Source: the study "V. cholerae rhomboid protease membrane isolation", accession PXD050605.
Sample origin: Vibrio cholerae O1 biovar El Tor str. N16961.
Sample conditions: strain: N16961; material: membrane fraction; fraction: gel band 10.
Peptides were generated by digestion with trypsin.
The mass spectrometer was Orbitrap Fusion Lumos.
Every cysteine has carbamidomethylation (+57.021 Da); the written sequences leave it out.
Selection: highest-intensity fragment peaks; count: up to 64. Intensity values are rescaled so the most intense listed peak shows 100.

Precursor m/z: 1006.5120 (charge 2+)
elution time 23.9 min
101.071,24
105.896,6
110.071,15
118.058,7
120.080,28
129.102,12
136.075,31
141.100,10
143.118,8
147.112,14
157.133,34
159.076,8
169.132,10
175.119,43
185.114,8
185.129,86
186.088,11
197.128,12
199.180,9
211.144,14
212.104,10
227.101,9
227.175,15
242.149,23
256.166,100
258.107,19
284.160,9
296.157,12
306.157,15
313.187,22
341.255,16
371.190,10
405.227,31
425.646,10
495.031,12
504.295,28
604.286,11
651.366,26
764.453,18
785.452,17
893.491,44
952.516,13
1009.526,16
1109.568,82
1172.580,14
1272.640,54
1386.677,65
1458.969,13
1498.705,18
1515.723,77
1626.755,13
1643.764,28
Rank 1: LAALQENYTDELFVVMR - secure
Mods: none | Formula: C90H142N22O28S | Monoisotopic mass: 2011.0085 Da | Explained intensity: 74% | Backbone bonds with an ion: 14 of 16 | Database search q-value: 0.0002 | Order taken from the database: L1-A2, T9-D10
Marked peaks:
101.071,24 "Q immonium"
105.896,6 "none"
110.071,15 "none"
118.058,7 "none"
120.080,28 "F immonium"
129.102,12 "none"
136.075,31 "Y immonium"
141.100,10 "none"
143.118,8 "none"
147.112,14 "none"
157.133,34 "a2"
159.076,8 "none"
169.132,10 "none"
175.119,43 "y1"
185.114,8 "none"
185.129,86 "b2"
186.088,11 "none"
197.128,12 "none"
199.180,9 "none"
211.144,14 "none"
212.104,10 "none"
227.101,9 "none"
227.175,15 "none"
242.149,23 "internal-LQ"
256.166,100 "b3"
258.107,19 "internal-QE"
284.160,9 "none"
296.157,12 "none"
306.157,15 "y2"
313.187,22 "internal-ALQ"
341.255,16 "none"
371.190,10 "internal-LQE"
405.227,31 "y3"
425.646,10 "none"
495.031,12 "none"
504.295,28 "y4"
604.286,11 "none"
651.366,26 "y5"
764.453,18 "y6"
785.452,17 "none"
893.491,44 "y7"
952.516,13 "none"
1009.526,16 "none"
1109.568,82 "y9"
1172.580,14 "none"
1272.640,54 "y10"
1386.677,65 "y11"
1458.969,13 "none"
1498.705,18 "y12-NH3"
1515.723,77 "y12"
1626.755,13 "y13-NH3"
1643.764,28 "y13"